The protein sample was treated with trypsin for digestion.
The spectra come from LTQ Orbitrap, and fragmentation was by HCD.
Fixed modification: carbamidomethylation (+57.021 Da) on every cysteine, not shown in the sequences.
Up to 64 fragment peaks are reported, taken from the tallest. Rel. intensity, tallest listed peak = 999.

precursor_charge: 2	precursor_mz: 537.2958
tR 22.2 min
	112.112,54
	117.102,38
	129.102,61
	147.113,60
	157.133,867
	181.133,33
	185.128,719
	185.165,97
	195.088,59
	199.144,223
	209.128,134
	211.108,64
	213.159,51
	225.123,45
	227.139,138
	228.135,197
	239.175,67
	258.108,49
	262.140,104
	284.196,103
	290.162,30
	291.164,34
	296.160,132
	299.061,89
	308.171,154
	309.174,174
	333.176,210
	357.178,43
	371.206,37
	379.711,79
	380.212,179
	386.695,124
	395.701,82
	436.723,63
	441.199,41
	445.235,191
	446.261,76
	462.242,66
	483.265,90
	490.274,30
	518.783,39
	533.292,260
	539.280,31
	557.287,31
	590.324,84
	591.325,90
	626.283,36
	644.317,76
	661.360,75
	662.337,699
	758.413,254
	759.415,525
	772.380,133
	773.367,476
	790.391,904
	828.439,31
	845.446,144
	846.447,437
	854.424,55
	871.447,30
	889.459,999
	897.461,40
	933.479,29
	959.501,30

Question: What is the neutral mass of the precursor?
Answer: Neutral mass: 1072.577 Da; formula: (m/z − 1.00728) × 2.

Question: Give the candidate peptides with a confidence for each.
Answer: ALVQESIADK
Confidence in the match: 0.99
Close rivals: nothing close

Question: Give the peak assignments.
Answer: y1-H2O+ (129.102), y1+ (147.113), a2+ (157.133), b2+ (185.128), int(LV-CO) (185.165), int(LV) (213.159), int(VQ) (228.135), int(QE) (258.108), y2+ (262.140), b3+ (284.196), y3+ (333.176), int(VQE) (357.178), y7-H2O++ (386.695), y7++ (395.701), y8-NH3++ (436.723), y8++ (445.235), y4+ (446.261), y5+ (533.292), y6+ (662.337), y7-H2O+ (772.380), y7-NH3+ (773.367), y7+ (790.391), y8-H2O+ (871.447), y8+ (889.459)

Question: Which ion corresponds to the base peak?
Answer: The ion at m/z 889.459 is y8+, corresponding to the last 8 residues (VQESIADK), charge 1+.

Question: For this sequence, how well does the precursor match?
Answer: The computed m/z is 537.2955; the error is therefore +0.6 ppm.

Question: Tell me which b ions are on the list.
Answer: b2 and b3.

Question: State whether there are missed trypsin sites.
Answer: It has none.